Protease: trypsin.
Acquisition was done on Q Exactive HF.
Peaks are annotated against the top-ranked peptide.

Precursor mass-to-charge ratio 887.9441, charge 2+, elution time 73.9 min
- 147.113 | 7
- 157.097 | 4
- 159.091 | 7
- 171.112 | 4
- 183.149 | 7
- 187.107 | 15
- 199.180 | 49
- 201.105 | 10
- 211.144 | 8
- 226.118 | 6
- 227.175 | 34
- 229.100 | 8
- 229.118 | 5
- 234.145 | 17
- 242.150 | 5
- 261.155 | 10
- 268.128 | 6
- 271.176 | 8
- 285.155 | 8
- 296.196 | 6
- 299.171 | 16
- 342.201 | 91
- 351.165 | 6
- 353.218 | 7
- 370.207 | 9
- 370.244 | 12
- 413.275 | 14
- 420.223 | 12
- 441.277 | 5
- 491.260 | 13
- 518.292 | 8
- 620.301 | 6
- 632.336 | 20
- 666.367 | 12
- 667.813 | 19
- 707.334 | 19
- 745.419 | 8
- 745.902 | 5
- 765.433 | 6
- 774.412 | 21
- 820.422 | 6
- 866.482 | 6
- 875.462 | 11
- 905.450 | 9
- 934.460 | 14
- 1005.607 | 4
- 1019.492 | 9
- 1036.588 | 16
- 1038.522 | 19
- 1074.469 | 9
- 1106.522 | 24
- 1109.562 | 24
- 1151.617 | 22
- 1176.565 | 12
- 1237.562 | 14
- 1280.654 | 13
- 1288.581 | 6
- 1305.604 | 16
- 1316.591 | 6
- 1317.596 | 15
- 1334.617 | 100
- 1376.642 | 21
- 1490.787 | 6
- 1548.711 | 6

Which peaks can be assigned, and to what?
y1	147.113
y2	261.155
y5	518.292
y6	632.336
y12^2+	667.813
y7	745.419
y8	905.450
y9	1019.492
y10	1106.522
y11	1237.562
y12-17	1317.596
y12	1334.617

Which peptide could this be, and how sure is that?
LVDIPMSNC(+57.02)INSGINK
Estimated confidence: 0.99
Likely co-fragmented peptide: VGAGLAENQNLSEAWSK/2 at m/z 887.44, with b2 157.097, y2 234.145, b4 285.155, y3 420.223, y4 491.260, y5 620.301, y6 707.334, y7 820.422, y8 934.460, y10 1176.565, y11 1305.604, y12 1376.642